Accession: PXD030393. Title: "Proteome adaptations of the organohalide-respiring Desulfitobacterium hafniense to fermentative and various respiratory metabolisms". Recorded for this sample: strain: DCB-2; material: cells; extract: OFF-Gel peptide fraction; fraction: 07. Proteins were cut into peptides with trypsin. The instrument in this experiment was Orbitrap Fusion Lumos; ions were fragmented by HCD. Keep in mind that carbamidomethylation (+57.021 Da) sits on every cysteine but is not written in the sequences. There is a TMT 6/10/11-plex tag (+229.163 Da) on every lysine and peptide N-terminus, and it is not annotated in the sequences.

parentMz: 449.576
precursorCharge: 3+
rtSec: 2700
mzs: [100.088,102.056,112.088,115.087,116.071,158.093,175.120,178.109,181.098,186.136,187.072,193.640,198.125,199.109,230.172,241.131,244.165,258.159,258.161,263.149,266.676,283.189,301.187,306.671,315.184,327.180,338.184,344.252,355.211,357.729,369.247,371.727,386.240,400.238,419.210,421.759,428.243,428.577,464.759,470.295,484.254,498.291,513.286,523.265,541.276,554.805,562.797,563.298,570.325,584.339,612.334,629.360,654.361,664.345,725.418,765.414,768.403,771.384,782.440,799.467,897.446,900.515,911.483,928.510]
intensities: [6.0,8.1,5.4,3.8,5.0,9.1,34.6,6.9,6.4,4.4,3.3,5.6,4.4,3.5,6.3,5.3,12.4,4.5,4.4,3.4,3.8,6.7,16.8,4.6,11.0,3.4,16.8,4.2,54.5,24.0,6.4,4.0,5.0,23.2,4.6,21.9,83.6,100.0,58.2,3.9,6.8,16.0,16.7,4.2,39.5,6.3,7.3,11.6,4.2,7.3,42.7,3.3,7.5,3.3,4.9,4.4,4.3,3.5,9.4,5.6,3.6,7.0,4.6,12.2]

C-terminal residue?
Arginine, written R.

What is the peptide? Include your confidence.
RENLGEPM[+15.9949]R
Posterior probability: 99%
Next best: none in contention

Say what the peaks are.
102.056 -> imm(E) | 112.088 -> imm(R-NH3) | 158.093 -> y1-NH3 | 175.120 -> y1 | 193.640 -> b1²⁺ | 230.172 -> intact tag | 258.159 -> y2-CH4SO | 258.161 -> b2²⁺ | 306.671 -> b3-NH3²⁺ | 315.184 -> b3²⁺ | 355.211 -> y3-CH4SO | 371.727 -> b4²⁺ | 400.238 -> b5²⁺ | 419.210 -> y3 | 428.243 -> p-CH4SO³⁺ | 428.577 -> p-CH4SO³⁺ 13C | 464.759 -> b6²⁺ | 484.254 -> y4-CH4SO | 498.291 -> b2-NH3 | 513.286 -> b7²⁺ | 541.276 -> y5-CH4SO | 612.334 -> b3-NH3 | 629.360 -> b3 | 654.361 -> y6-CH4SO | 725.418 -> b4-NH3 | 768.403 -> y7-CH4SO | 782.440 -> b5-NH3 | 799.467 -> b5 | 897.446 -> y8-CH4SO | 900.515 -> a6 | 911.483 -> b6-NH3 | 928.510 -> b6